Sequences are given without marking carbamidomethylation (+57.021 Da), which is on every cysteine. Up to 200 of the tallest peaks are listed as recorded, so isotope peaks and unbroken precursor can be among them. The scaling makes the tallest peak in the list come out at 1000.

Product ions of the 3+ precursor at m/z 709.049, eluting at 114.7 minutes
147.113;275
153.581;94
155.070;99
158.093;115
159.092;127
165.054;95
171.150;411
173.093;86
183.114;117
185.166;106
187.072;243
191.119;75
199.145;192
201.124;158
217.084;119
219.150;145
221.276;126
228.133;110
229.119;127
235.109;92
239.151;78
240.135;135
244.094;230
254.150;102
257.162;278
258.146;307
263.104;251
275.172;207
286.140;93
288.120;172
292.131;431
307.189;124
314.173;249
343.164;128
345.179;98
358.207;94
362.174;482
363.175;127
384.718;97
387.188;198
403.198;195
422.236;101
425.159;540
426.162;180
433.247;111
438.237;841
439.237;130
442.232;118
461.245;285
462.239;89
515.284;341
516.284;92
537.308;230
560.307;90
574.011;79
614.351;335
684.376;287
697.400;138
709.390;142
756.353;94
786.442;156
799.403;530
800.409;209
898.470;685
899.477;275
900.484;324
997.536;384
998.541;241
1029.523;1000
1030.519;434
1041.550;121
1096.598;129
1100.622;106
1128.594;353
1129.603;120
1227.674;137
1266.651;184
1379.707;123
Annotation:
m/z 147.113: y1 +K
m/z 275.172: y2 +Q
m/z 438.237: y3 +Y
m/z 537.308: y4 +V
m/z 684.376: y5 +F
m/z 799.403: y6 +D
m/z 898.470: y7 +V
m/z 997.536: y8 +V
m/z 1096.598: y9 +V
m/z 345.179: b3 +KSE
m/z 173.093: b3^2+
m/z 515.284: b5 +AV
m/z 258.146: b5^2+
m/z 614.351: b6 +V
m/z 358.207: b7^2+ +T
m/z 786.442: b8 +A
m/z 422.236: b9^2+ +G
m/z 900.484: b10 +G
m/z 1029.523: b11 +E
m/z 1128.594: b12 +V
m/z 1227.674: b13 +V
m/z 257.162: y2-18
m/z 697.400: b7-18
m/z 384.718: b8-18^2+
m/z 442.232: b10-17^2+
m/z 171.150: int. VV-28
m/z 183.114: int. VT-18
m/z 187.072: int. GE
m/z 199.145: int. VV
m/z 201.124: int. VT
m/z 217.084: int. SE
m/z 229.119: int. EV
m/z 235.109: int. DF-28
m/z 244.094: int. GGE
m/z 263.104: int. DF
m/z 286.140: int. GEV
m/z 288.120: int. SEA
m/z 292.131: int. YQ
m/z 314.173: int. VVD
m/z 343.164: int. GGEV
m/z 362.174: int. VDF
m/z 387.188: int. SEAV
m/z 461.245: int. VVDF
m/z 363.175: int. VDF M+1
m/z 439.237: y3 M+1
m/z 516.284: b5 M+1
m/z 800.409: y6 M+1
m/z 899.477: y7 M+1
m/z 998.541: y8 M+1
m/z 1030.519: b11 M+1
m/z 1129.603: b12 M+1
Match: KSEAVVTAGGEVVVDFVYQK
Match confidence: high
Not ruled out: n/a
Formula: C96H153N23O31; Calculated mass: 2124.1103 Da; Intensity explained: 79%; Bonds covered: 16 of 19; Observed mass: 2124.125 Da; Residues whose order the peaks leave open: K1-E3, A4-V5

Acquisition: Species in the dataset: Candidatus Kuenenia stuttgartensis and Candidatus Brocadia sapporoensis. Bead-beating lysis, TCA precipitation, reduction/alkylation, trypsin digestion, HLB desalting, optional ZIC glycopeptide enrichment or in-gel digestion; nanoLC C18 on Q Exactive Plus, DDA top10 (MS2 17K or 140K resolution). Conditions of this sample: material: enrichment culture biomass. The proteins were cleaved with trypsin. How were the ions fragmented? By HCD.